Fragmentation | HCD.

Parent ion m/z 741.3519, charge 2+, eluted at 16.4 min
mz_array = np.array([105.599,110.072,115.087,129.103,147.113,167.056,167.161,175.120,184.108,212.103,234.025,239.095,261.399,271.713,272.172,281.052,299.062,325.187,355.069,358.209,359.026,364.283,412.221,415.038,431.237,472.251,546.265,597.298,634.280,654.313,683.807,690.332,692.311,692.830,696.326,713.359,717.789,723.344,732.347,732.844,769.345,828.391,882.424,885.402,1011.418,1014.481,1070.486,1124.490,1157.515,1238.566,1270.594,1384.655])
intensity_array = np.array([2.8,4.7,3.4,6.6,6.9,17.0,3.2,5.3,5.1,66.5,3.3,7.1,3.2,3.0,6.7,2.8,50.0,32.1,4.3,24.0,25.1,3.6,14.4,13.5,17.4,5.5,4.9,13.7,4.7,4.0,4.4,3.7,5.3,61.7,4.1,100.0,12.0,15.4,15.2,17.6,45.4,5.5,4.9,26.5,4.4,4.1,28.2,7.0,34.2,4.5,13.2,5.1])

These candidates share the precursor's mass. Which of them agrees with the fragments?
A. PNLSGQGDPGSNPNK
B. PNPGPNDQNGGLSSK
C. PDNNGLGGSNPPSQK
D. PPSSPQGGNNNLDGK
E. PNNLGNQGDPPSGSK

Option A, PNLSGQGDPGSNPNK.

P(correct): 99%
Identified fragments:
ion	m/z
y1-H2O	129.103
y1	147.113
a2	184.108
b2	212.103
b3	325.187
y3	358.209
b4	412.221
y4	472.251
b6	597.298
b7	654.313
y14-H2O++	683.807
y14++	692.830
y7-NH3	696.326
y7	713.359
prec-H2O++	732.347
prec-NH3++	732.844
b8	769.345
y8	828.391
y9	885.402
y11	1070.486
b12	1124.490
y12	1157.515
y13	1270.594
y14	1384.655